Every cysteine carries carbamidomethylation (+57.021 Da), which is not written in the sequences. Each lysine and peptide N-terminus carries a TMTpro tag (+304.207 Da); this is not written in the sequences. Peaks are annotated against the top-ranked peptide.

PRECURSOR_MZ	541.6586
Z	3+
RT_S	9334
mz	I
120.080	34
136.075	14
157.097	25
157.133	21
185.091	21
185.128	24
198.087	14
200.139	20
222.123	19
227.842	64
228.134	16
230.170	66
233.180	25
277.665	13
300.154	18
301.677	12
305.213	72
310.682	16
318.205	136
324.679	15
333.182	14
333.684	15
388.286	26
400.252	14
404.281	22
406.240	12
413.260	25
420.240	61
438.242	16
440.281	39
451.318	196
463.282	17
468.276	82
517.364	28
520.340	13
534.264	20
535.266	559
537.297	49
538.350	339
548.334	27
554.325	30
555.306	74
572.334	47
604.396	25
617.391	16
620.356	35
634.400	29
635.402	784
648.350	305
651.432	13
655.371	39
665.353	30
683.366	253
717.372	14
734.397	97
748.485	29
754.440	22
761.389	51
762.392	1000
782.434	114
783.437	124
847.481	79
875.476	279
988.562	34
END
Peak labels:
mz,ion
157.097,PS-CO internal
185.091,PS internal
200.139,IN-CO internal
228.134,IN internal
305.213,tag ion
318.205,y3^2
420.240,b1
451.318,y1
520.340,y2-H2O
535.266,b2
538.350,y2
617.391,y3-H2O
620.356,a3
635.402,y3
648.350,b3
734.397,a4
748.485,y4
762.392,b4
847.481,a5
875.476,b5
988.562,b6
Candidates:
1. DDINLLPSK, 99%
Modified residues: only the fixed ones
Calculated monoisotopic mass: 1621.9536 Da
Cleavages seen: 8 of 8
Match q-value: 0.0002
Source protein: Targeting protein for Xklp2 (TPX2, Q9ULW0)
Organism: Homo sapiens
Neutral mass: 1621.954 Da

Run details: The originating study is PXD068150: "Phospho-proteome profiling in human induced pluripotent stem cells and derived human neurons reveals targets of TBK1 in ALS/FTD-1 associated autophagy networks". Organism(s): Homo sapiens. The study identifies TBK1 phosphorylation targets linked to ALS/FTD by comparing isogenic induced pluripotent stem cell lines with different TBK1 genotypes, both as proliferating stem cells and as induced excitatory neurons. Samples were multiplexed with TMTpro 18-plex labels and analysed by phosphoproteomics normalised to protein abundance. Experimental condition: method: TMTpro 18-plex, Orbitrap HCD MS2. The sample was digested using trypsin. Spectra were acquired by HCD fragmentation.